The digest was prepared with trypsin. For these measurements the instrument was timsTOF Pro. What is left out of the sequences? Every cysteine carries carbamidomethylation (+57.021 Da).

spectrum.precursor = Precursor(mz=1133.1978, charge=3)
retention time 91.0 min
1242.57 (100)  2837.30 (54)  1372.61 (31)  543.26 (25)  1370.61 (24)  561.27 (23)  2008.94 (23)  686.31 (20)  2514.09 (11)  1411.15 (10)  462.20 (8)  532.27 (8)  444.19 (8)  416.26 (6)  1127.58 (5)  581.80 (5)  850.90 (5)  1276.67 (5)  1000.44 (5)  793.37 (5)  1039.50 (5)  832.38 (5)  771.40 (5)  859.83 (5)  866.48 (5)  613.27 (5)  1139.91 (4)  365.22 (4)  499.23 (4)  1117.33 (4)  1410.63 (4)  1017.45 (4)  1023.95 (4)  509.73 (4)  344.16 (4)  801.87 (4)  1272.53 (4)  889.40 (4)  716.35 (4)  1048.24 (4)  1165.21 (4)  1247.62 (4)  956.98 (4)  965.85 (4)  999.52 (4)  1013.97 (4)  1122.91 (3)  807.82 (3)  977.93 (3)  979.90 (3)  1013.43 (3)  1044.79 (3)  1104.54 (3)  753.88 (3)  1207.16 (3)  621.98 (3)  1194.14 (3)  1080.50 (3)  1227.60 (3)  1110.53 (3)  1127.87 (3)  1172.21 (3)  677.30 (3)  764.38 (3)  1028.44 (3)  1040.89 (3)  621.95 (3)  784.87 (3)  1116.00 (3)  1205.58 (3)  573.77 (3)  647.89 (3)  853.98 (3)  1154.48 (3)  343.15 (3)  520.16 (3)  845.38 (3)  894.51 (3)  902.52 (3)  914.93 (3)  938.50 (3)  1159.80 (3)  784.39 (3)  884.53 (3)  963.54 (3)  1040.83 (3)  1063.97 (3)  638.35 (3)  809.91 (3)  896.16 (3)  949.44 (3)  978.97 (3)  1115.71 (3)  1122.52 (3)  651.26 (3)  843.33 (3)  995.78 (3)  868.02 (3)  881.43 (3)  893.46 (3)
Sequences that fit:
#1 TVCTVPLIDYIDGSDYTIEPQQGGDEDGLAR	90%
PTMs: only the fixed ones; Chemical formula: C145H225N37O55S; Share of listed intensity explained: 49%; Cleavages seen: 12 of 30; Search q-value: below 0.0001
Assigned peaks: 1242.57 = y(12), 2837.30 = y(26), 543.26 = b(5)-H2O, 561.27 = b(5), 2008.94 = b(18)-H2O, 686.31 = y(13) 2+, 2514.09 = y(23), 462.20 = b(4), 444.19 = b(4)-H2O, 416.26 = y(4), 793.37 = y(15) 2+, 832.38 = y(8), 771.40 = b(7), 866.48 = b(8)-H2O, 613.27 = y(12)-NH3 2+, 1410.63 = y(26)-NH3 2+, 1017.45 = y(10), 889.40 = y(9), 999.52 = b(9), 677.30 = y(13)-H2O 2+, 343.15 = b(3)-H2O